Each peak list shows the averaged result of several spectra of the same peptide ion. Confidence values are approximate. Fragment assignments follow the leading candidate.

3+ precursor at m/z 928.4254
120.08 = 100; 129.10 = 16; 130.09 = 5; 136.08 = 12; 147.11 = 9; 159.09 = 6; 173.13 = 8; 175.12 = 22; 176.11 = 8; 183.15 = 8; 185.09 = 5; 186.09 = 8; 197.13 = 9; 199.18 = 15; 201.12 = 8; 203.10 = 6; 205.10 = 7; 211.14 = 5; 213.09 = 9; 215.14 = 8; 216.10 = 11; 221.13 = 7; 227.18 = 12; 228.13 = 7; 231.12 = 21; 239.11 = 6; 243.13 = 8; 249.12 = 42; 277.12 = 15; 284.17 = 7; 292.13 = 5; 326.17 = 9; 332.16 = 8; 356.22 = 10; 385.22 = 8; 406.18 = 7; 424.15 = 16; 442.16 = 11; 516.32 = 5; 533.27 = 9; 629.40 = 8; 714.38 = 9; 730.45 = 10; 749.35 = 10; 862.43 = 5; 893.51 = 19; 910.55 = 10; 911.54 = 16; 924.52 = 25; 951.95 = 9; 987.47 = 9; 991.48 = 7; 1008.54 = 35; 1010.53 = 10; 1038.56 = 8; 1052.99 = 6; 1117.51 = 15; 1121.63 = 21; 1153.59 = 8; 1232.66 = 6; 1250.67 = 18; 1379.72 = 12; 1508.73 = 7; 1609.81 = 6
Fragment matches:
mz,ion
147.11,y1
284.17,y2
385.22,y3
714.38,y6
924.52,y8
1038.56,y9
1153.59,y10
1117.51,y19++
406.18,b3
129.10,y1-H2O
130.09,y1-NH3
231.12,a2
292.13,int. FGS
120.08,imm. F
Hits:
1. E[-18.0106]FFGSSQLSQFM[+15.9949]DQN[+0.9840]NPLSEITHK | good
2. E[-18.0106]FFGSSQLSQFM[+15.9949]DQNN[+0.9840]PLSEITHK | speculative
Modified residues: cyclisation to pyroglutamate on E1, oxidation on M12 and deamidation on N15
From protein: DNA-directed RNA polymerase subunit beta (rpoB, P0A8V2)
Residues whose order the peaks leave open: E1-F3, G4-S5, S6-Q14, P17-L18, S19-I21

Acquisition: Derived from Escherichia coli. Fragmentation: HCD.